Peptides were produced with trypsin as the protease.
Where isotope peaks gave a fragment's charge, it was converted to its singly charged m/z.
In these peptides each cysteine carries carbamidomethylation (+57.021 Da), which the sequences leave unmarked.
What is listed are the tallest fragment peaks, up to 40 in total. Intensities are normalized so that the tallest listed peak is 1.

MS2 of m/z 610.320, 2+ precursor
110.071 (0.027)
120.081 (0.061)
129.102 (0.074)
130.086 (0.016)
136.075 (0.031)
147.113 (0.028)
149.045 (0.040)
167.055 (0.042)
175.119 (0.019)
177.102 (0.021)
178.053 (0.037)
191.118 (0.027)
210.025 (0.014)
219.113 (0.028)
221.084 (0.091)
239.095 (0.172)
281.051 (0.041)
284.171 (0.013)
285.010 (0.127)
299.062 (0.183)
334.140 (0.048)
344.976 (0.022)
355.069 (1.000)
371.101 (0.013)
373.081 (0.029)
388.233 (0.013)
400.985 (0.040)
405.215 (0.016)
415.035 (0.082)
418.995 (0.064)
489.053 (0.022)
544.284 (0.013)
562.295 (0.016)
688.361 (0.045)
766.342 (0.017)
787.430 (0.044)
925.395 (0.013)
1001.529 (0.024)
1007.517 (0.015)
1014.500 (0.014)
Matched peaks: 147.113 (y1), 284.171 (y2), 688.361 (y6), 787.430 (y7), 1001.529 (y9), 219.113 (b2), 334.140 (b3), 129.102 (y1-H2O), 130.086 (y1-NH3), 191.118 (a2), 110.071 (imm H), 120.081 (imm F)
Top hit: FADVVTTTTHK
Certainty: probable, 90%
PTMs: none; Molecular formula: C54H86N14O18; Monoisotopic mass: 1218.6245 Da; Share of listed intensity explained: 16%; Bonds covered: 6 of 10; Precursor neutral mass: 1218.625 Da